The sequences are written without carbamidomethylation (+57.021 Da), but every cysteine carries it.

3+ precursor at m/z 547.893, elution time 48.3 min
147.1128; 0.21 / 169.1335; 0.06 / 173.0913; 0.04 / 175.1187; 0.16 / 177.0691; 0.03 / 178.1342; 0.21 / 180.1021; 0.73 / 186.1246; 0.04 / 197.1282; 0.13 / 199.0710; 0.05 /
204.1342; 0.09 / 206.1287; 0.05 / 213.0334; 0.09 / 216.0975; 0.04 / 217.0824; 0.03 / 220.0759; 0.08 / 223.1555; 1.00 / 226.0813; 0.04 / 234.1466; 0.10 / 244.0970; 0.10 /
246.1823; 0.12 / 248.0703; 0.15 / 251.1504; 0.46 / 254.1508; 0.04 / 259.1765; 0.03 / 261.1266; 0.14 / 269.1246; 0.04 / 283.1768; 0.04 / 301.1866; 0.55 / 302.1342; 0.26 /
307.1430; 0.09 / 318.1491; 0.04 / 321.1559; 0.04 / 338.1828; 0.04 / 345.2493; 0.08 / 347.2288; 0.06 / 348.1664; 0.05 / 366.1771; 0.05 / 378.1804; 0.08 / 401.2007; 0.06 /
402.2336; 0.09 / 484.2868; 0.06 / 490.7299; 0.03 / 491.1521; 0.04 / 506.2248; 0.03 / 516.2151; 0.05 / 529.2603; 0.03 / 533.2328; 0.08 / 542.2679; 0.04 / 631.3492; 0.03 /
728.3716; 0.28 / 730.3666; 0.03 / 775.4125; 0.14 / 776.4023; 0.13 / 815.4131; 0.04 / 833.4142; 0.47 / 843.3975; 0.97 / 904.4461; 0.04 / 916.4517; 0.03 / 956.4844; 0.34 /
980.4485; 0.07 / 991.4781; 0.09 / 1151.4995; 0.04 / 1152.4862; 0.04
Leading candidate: SCNECSEGSFHLSK (0.90)
Intensity explained: 12%
Cleavages seen: 10 of 13
Protein match: Heparan sulfate proteoglycan 2 (Hspg2, F1LTJ5)
Position in protein: 918-931
Taxon: Rattus norvegicus
Measured neutral mass: 1640.657 Da
Annotation: 147.1128 -> y1, 248.0703 -> b2, 775.4125 -> y7, 234.1466 -> y2, 991.4781 -> y9, 220.0759 -> a2, 484.2868 -> y4, 347.2288 -> y3, 904.4461 -> y8, 1151.4995 -> y10, 491.1521 -> b4, 631.3492 -> y5
Probably mixed in: HIDGAYVYR, charge 2, m/z 547.28; its peaks: 175.1187 -> y1, 251.1504 -> b2, 338.1828 -> y2, 366.1771 -> b3, 728.3716 -> y6, 843.3975 -> y7, 956.4844 -> y8

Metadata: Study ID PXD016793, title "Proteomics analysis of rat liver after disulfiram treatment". Species: Rattus norvegicus. Recorded for this sample: strain: Sprague-Dawley; material: liver; treatment: none (standard diet alone); dose: 0 mg/kg body weight; medium: standard diet; time: 12 weeks. The protease here was trypsin. Instrument: Q Exactive; fragmentation: HCD.